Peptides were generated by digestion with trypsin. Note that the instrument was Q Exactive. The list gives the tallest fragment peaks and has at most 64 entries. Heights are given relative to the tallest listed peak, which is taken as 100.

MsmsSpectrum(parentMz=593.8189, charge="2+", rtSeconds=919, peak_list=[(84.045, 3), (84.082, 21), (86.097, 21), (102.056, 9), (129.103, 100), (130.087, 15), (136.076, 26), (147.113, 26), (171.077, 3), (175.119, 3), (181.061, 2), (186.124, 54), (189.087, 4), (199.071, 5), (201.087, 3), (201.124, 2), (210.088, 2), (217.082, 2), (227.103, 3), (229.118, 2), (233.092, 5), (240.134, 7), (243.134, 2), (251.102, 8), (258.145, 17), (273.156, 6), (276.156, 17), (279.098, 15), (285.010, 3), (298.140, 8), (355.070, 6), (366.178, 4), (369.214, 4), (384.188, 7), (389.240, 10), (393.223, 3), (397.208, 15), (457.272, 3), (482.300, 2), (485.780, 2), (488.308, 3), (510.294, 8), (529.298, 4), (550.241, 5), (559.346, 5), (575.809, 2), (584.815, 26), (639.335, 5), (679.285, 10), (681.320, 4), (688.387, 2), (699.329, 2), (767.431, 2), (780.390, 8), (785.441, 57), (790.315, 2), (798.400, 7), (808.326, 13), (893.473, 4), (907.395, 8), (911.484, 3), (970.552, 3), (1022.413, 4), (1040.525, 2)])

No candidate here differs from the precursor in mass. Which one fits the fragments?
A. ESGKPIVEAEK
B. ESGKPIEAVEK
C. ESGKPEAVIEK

(C)
A count of matched b and y ions gives 12 for A, 12 for B and 17 for C.

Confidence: confident
Explained peaks:
147.113	y1
276.156	y2
389.240	y3
488.308	y4
559.346	y5
688.387	y6
785.441	y7
393.223	y7^2
457.272	y8^2
970.552	y9
485.780	y9^2
529.298	y10^2
217.082	b2
699.329	b7
798.400	b8
911.484	b9
1040.525	b10
129.103	y1-18
130.087	y1-17
258.145	y2-18
767.431	y7-18
199.071	b2-18
384.188	b4-18
681.320	b7-18
780.390	b8-18
893.473	b9-18
102.056	a1
189.087	a2
584.815	prec-18^2
186.124	internal GK
201.087	internal EA
227.103	internal PE
243.134	internal IE
273.156	internal SGK
298.140	internal PEA
397.208	internal PEAV
510.294	internal PEAVI
639.335	internal PEAVIE
84.045	imm E-18
84.082	imm K-17
86.097	imm L/I
Probably mixed in: YDVEEC[+57.0215]QSR/2 at m/z 593.25, with y1 175.119, b2 279.098, y4 550.241, y5 679.285, y6 808.326, y7 907.395